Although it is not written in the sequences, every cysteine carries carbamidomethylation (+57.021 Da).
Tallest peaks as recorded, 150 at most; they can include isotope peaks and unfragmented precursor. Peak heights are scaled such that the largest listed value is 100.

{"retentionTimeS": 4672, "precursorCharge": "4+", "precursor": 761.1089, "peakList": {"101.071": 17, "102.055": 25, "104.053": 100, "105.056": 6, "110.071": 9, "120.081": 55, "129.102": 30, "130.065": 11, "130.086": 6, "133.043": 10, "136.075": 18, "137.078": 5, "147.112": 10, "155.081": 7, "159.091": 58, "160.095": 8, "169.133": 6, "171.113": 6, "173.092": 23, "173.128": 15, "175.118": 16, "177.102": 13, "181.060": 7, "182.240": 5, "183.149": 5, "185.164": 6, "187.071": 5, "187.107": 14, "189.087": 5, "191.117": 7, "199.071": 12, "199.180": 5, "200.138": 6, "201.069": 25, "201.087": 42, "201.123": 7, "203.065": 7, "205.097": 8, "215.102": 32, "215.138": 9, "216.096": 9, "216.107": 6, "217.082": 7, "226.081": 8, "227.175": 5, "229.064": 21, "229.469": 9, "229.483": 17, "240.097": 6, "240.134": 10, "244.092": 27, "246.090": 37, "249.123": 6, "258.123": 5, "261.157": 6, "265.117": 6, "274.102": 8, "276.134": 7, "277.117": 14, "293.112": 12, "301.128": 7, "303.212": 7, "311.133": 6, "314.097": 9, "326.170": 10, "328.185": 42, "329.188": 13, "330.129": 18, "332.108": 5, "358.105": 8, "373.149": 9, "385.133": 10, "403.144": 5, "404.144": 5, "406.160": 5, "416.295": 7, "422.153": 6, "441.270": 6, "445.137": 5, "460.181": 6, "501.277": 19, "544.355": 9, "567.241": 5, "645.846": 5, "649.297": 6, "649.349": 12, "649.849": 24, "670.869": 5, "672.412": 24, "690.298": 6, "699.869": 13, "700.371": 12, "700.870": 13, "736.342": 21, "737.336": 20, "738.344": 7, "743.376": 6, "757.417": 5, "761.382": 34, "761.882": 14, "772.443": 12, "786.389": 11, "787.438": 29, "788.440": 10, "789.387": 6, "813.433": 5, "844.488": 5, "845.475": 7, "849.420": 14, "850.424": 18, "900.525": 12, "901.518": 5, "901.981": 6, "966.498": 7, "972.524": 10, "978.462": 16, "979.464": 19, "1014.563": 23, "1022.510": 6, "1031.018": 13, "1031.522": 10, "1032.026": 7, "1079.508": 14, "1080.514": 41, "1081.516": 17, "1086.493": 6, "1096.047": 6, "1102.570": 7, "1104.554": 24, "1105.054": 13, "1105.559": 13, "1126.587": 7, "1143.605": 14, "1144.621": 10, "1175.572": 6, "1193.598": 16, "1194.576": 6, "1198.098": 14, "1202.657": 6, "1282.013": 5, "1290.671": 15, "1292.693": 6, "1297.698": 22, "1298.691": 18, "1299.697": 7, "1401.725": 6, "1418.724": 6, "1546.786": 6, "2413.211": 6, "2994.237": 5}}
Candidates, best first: {"MNESDAWFEEKQQQFENLDQQLRK": "99%"}
Error: +2.6 ppm
Bond coverage: 17 of 23
Source protein: Sorting nexin-2 (SNX2, O60749)
Precursor neutral mass: 3040.406 Da
Order not fixed by the main ion series: M1-N2, E3-W7, K11-Q12
Assignments: imm Q at 101.071, imm E at 102.055, imm M at 104.053, imm M isotope at 105.056, imm F at 120.081, y1-H2O at 129.102, y1-NH3 at 130.086, y1 at 147.112, imm W at 159.091, imm W isotope at 160.095, y3-NH3++ at 200.138, b2-NH3 at 229.064, b2 at 246.090, internal SDA at 274.102, y2 at 303.212, internal ESD-H2O at 314.097, internal ESD at 332.108, b3-NH3 at 358.105, internal DAW at 373.149, internal ESDA at 403.144, internal FEE at 406.160, y3 at 416.295, b4-NH3 at 445.137, internal SDAW at 460.181, y4 at 544.355, y10++ at 645.846, y5 at 672.412, y11-H2O++ at 700.870, y6 at 787.438, y6 isotope at 788.440, y7 at 900.525, y14++ at 901.981, y15++ at 966.498, y8 at 1014.563, y16-NH3++ at 1022.510, y16++ at 1031.018, y16++ isotope at 1031.522, y16++ 2nd isotope at 1032.026, y17-NH3++ at 1096.047, y17++ at 1104.554, y17++ isotope at 1105.054, y17++ 2nd isotope at 1105.559, y9-NH3 at 1126.587, y9 at 1143.605, y10 at 1290.671, y11-NH3 at 1401.725, y11 at 1418.724, y12 at 1546.786

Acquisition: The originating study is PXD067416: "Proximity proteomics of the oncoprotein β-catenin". Species of origin: Homo sapiens. Sample details: strain: HEK293T; material: cells, streptavidin pull-down of biotinylated proteins; treatment: biotin; dose: 500 µM biotin; time: 3 h biotin labelling; medium: DMEM with 10% fetal bovine serum. The peptides come from proteins digested with trypsin. Mass spectrometer: LTQ Orbitrap Velos. Fragmentation method: HCD.